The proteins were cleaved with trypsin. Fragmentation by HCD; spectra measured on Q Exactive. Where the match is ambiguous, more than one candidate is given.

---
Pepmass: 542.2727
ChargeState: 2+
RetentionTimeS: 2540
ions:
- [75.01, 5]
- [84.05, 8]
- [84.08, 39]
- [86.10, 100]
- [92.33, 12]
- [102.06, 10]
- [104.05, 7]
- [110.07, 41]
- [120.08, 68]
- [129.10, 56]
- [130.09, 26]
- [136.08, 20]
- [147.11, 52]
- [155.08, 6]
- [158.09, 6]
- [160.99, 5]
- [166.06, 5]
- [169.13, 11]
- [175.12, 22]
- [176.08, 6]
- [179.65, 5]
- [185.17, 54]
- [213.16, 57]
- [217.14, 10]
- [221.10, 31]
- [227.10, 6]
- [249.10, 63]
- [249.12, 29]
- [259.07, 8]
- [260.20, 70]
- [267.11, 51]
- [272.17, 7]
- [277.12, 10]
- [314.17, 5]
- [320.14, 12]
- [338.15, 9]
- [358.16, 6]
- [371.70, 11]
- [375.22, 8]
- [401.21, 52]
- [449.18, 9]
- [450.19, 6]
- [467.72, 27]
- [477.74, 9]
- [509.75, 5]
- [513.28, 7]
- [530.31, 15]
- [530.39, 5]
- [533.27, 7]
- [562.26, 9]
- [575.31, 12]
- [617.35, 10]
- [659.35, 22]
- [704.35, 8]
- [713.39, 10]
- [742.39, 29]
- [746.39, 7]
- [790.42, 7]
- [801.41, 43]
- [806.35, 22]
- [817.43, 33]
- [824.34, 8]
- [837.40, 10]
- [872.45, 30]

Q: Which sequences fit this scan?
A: EHAELEDLK, secure, 99%

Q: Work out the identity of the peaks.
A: {"86.10": "L/I immonium", "260.20": "y2", "249.10": "b2-H2O", "129.10": "y1-H2O", "147.11": "y1", "267.11": "b2", "110.07": "H immonium", "84.08": "K-NH3 immonium", "817.43": "y7", "130.09": "y1-NH3", "320.14": "b3-H2O", "617.35": "y5", "102.06": "a1", "449.18": "b4-H2O", "338.15": "b3", "562.26": "b5-H2O", "477.74": "y8++", "824.34": "b7", "84.05": "E-H2O immonium", "375.22": "y3", "746.39": "y6", "533.27": "p-H2O++", "358.16": "internal LED", "314.17": "internal AEL"}